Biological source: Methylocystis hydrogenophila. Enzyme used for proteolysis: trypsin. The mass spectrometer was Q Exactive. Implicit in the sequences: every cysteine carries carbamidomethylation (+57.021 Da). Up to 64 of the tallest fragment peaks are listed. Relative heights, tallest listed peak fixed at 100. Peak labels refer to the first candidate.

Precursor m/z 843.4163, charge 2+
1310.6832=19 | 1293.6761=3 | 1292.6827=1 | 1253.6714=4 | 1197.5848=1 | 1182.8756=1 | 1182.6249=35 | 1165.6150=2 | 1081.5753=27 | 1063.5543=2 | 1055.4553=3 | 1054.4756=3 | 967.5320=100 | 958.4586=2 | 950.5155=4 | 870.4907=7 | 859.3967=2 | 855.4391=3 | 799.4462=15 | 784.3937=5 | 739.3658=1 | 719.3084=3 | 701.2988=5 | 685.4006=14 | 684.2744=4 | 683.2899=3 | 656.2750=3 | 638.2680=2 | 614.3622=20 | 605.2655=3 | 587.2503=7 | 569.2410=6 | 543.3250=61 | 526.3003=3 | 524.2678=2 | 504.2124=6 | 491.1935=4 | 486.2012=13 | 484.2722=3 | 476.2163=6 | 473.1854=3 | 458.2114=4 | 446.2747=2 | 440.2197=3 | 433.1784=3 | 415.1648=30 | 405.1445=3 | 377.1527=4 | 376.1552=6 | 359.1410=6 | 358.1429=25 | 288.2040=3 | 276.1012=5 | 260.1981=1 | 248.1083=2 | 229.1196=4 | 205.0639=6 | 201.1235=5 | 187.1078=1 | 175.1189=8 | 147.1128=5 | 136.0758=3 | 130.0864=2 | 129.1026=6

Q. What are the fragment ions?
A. y1 at 175.1189, a2 at 201.1235, int. M(+15.99)G at 205.0639, b2 at 229.1196, int. M(+15.99)GA at 276.1012, y2 at 288.2040, b3-H2O at 358.1429, b3 at 376.1552, int. M(+15.99)GAT at 377.1527, b4-H2O at 415.1648, b4 at 433.1784, y4 at 446.2747, a5 at 476.2163, y10^2 at 484.2722, b5-H2O at 486.2012, b5 at 504.2124, y5-NH3 at 526.3003, y5 at 543.3250, b6-H2O at 587.2503, b6 at 605.2655, y6 at 614.3622, y7 at 685.4006, b7-H2O at 701.2988, b7 at 719.3084, y8 at 799.4462, y9 at 870.4907, y10-NH3 at 950.5155, y10 at 967.5320, b11-H2O at 1054.4756, b11-NH3 at 1055.4553, y11-H2O at 1063.5543, y11 at 1081.5753, y12-NH3 at 1165.6150, y12 at 1182.6249, y13 at 1253.6714, y14-H2O at 1292.6827, y14-NH3 at 1293.6761, y14 at 1310.6832

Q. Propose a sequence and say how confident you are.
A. EVM(+15.99)GATNPANAAPGTIR (confidence 0.99)

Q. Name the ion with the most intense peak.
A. For m/z 967.5320, the assignment is y10: the last 10 residues (PANAAPGTIR), charge 1+.

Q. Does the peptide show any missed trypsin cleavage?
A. No.